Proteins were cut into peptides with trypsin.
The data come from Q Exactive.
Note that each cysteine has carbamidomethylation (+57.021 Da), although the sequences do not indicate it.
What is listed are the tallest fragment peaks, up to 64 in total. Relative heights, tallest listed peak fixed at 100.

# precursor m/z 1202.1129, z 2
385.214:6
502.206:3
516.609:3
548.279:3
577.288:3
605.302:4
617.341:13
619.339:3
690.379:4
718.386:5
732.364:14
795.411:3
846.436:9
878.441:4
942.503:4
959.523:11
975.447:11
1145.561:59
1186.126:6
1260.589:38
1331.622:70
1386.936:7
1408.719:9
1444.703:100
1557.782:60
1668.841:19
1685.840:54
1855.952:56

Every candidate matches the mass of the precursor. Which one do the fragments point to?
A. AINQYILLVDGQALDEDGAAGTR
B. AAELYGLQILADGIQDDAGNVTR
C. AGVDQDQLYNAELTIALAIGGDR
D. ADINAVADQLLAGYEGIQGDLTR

B
Matched b and y ions by option: 1 for A, 16 for B, 0 for C and 0 for D.

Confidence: 99%
What each peak is:
- 617.34: y6
- 732.36: y7 +D
- 975.45: y9 +QD
- 1145.56: y11 +GI
- 1260.59: y12 +D
- 1331.62: y13 +A
- 1444.70: y14 +L
- 1557.78: y15 +I
- 1685.84: y16 +Q
- 1855.95: y18 +GL
- 385.21: b4
- 548.28: b5 +Y
- 605.30: b6 +G
- 718.39: b7 +L
- 846.44: b8 +Q
- 959.52: b9 +I
- 1668.84: y16-NH3
- 942.50: b9-NH3